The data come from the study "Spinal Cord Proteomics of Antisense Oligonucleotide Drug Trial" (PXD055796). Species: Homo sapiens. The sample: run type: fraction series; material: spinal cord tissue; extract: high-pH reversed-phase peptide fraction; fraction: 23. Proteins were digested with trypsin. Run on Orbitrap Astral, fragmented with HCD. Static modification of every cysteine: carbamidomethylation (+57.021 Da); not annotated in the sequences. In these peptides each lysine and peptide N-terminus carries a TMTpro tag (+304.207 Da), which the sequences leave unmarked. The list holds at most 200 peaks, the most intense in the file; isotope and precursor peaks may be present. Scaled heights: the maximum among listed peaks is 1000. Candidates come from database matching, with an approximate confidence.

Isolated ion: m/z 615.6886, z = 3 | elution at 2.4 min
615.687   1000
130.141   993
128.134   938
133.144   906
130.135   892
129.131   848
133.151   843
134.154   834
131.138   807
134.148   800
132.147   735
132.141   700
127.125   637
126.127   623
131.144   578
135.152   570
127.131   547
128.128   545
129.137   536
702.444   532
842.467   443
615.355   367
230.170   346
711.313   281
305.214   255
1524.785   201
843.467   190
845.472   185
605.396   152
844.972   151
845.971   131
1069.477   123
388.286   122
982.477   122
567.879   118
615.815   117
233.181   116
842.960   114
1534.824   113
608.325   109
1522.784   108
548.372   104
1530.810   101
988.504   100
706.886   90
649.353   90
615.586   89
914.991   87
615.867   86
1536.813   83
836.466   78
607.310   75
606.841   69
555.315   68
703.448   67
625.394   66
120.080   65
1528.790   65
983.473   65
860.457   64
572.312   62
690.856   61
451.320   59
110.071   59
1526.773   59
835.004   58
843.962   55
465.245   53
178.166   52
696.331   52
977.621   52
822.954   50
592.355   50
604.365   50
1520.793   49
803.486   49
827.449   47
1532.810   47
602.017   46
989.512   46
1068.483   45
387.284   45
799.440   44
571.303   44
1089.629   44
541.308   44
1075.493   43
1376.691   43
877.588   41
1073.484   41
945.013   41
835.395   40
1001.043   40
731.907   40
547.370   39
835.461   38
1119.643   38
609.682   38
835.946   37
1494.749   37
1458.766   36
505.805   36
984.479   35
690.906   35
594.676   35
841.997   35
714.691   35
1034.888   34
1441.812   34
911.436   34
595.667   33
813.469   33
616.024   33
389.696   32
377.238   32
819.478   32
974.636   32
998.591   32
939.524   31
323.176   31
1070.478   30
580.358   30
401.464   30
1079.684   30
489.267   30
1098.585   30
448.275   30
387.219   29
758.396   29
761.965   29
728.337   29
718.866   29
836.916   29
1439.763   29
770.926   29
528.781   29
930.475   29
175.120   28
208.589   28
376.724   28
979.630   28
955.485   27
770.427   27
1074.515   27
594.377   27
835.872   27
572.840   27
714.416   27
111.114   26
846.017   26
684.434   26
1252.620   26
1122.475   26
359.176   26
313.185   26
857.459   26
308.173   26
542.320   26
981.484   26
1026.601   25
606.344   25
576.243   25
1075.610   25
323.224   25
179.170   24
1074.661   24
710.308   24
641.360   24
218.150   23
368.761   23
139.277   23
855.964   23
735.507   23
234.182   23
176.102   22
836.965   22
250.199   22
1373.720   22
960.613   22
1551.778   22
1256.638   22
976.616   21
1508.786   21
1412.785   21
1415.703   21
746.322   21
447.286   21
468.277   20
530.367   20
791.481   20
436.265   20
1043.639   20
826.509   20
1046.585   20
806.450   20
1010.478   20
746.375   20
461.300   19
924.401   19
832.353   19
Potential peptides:
#1 CMDKPGPK, confident, 99%
Mods: only the fixed ones
Share of listed intensity explained: 66%
Source protein: Mitochondrial import inner membrane translocase subunit Tim8 A (TIMM8A, O60220)
Location: 47-54
Protein's organism: Homo sapiens
Measured neutral mass: 1844.044 Da
Stretches of unproven order: none
Peak annotations: 126.127: tag reporter, 127.125: tag reporter, 127.131: tag reporter, 128.128: tag reporter, 128.134: tag reporter, 129.131: tag reporter, 129.137: tag reporter, 130.135: tag reporter, 130.141: tag reporter, 131.138: tag reporter, 131.144: tag reporter, 132.141: tag reporter, 132.147: tag reporter, 133.144: tag reporter, 133.151: tag reporter, 134.148: tag reporter, 134.154: tag reporter, 135.152: tag reporter, 305.214: tag ion, 451.320: y1, 465.245: b1, 530.367: y2-H2O, 548.372: y2, 567.879: y5++, 572.312: b4++, 605.396: y3, 609.682: parent-H2O+++, 615.687: parent+++, 616.024: parent+++ M+1, 625.394: y6++, 649.353: b6++, 684.434: y4-H2O, 690.906: y7++, 702.444: y4, 703.448: y4 M+1, 711.313: b3